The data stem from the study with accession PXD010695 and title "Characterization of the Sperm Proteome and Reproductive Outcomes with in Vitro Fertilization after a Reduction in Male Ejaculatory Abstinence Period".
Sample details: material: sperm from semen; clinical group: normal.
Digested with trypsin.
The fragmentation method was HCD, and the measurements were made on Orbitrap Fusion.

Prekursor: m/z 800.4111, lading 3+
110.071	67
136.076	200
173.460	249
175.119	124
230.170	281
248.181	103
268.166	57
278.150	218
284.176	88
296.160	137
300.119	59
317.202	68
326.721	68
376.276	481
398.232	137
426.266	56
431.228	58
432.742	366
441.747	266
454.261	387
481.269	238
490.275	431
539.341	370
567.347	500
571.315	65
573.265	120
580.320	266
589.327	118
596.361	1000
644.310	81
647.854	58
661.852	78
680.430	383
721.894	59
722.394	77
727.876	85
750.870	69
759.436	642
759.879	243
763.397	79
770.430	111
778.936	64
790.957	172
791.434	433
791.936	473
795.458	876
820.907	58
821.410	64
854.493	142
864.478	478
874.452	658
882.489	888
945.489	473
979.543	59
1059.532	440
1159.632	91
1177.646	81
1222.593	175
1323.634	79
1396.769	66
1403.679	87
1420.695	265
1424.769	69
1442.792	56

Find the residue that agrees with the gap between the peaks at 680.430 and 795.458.
A residue mass of 115.027, that of aspartate (D), matches the observed gap of 115.028.

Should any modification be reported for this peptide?
Yes, the peptide is modified: a TMT 6/10/11-plex tag on the N-terminus and a TMT 6/10/11-plex tag on K17.

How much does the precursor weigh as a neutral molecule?
The neutral mass is 2398.211 Da, from (m/z − 1.00728) × 3.

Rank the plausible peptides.
(+229.16)-SHLIDSPPTYNADYGYK(+229.16) (very high)

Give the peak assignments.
{"110.071": "H immonium", "136.076": "Y immonium", "230.170": "tag ion", "278.150": "PPT-H2O internal", "284.176": "b3(2+)", "296.160": "PPT internal", "300.119": "DSP internal", "317.202": "b1", "376.276": "y1", "398.232": "b5(2+)", "426.266": "a2", "432.742": "b6-H2O(2+)", "441.747": "b6(2+)", "454.261": "b2", "481.269": "b7-H2O(2+)", "490.275": "b7(2+)", "539.341": "y2", "567.347": "b3", "573.265": "PPTYN internal", "580.320": "b9-H2O(2+)", "589.327": "b9(2+)", "596.361": "y3", "661.852": "b10-H2O(2+)", "680.430": "b4", "727.876": "b11(2+)", "750.870": "y11-NH3(2+)", "763.397": "b12(2+)", "795.458": "b5", "820.907": "b13(2+)", "821.410": "b13(2+) 13C", "854.493": "a6", "864.478": "b6-H2O", "874.452": "y5", "882.489": "b6", "945.489": "y6", "979.543": "b7", "1059.532": "y7", "1159.632": "b9-H2O", "1177.646": "b9", "1222.593": "y8", "1323.634": "y9", "1403.679": "y10-NH3", "1420.695": "y10"}

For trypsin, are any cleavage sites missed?
Missed sites: 0.

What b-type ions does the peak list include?
b1, b2, b3, b4, b5, b6, b7, b9, b11, b12 and b13.